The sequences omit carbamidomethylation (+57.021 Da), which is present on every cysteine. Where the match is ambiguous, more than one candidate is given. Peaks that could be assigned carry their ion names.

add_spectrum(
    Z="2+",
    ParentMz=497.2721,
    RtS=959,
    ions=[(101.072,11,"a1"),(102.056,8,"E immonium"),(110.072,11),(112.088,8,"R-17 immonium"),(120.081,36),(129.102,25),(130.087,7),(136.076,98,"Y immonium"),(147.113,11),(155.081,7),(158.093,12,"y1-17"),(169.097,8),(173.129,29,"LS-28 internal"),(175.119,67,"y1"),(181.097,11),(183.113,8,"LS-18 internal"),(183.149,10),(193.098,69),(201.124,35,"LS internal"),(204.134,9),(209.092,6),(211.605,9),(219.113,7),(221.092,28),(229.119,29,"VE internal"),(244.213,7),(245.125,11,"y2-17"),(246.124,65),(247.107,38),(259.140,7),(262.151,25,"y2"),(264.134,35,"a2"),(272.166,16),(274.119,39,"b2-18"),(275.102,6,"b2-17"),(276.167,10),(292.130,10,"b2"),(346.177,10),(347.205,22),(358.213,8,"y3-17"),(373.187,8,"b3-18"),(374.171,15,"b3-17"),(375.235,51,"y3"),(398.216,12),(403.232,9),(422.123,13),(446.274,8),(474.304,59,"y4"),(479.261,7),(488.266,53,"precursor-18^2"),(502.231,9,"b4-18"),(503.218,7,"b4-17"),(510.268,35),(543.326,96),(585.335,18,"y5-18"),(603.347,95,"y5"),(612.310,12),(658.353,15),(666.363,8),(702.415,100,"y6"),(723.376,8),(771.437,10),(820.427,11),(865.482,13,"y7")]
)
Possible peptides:
1) QYVEVLSR (99%)
Modifications: none; Formula: C44H72N12O14; Monoisotopic mass: 992.5291 Da; Bonds covered: 7 of 7; Order not shown by the fragments: none

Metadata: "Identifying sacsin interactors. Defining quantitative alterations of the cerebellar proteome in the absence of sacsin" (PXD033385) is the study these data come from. Species listed for the study: Homo sapiens and Mus musculus. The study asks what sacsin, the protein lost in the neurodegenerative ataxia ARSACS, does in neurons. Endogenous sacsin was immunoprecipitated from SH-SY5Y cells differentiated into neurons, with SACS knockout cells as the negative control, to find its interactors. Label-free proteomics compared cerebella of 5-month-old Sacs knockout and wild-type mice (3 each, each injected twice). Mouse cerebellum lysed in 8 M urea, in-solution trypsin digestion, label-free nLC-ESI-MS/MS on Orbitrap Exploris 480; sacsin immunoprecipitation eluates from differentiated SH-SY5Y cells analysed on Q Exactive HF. Sample conditions: strain: SH-SY5Y; material: SH-SY5Y cells differentiated into neurons; genotype: wild type; treatment: anti-sacsin immunoprecipitation; extract: sacsin immunoprecipitation eluate; method: Q Exactive HF. The protein sample was treated with trypsin for digestion. Fragmentation | HCD.